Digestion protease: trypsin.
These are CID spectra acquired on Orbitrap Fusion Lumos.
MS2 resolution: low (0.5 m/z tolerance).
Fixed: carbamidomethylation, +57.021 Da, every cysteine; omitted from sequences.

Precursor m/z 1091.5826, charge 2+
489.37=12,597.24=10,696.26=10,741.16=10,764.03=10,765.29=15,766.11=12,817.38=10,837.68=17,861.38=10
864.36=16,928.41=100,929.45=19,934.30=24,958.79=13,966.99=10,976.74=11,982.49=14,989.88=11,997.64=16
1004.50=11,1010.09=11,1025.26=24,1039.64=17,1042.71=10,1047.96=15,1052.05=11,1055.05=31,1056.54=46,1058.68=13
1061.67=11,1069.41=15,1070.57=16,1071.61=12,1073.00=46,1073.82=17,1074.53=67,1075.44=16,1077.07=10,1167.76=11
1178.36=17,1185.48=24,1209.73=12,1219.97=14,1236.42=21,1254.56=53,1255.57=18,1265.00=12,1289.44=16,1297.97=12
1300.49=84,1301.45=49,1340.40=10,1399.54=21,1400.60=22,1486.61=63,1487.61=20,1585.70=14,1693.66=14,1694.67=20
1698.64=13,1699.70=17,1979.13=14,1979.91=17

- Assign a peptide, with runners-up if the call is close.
  SSPLVIVSVDEQPQDVTALGK
Estimated probability: 99%
Not ruled out: none

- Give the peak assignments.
  - b6, 597.24
- b7, 696.26
- b8-18, 765.29
- b9-18, 864.36
- y9, 928.41
- y9 M+1, 929.45
- y19^2+, 1004.50
- y20^2+, 1047.96
- y10, 1056.54
- y11, 1185.48
- b12, 1254.56
- b12 M+1, 1255.57
- y12, 1300.49
- y12 M+1, 1301.45
- y13, 1399.54
- y13 M+1, 1400.60
- y14, 1486.61
- y14 M+1, 1487.61
- y15, 1585.70
- b16, 1693.66
- y16, 1698.64
- y16 M+1, 1699.70

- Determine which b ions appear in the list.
  b6, b7, b12 and b16.

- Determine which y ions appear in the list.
  y9, y10, y11, y12, y13, y14, y15, y16, y19 and y20.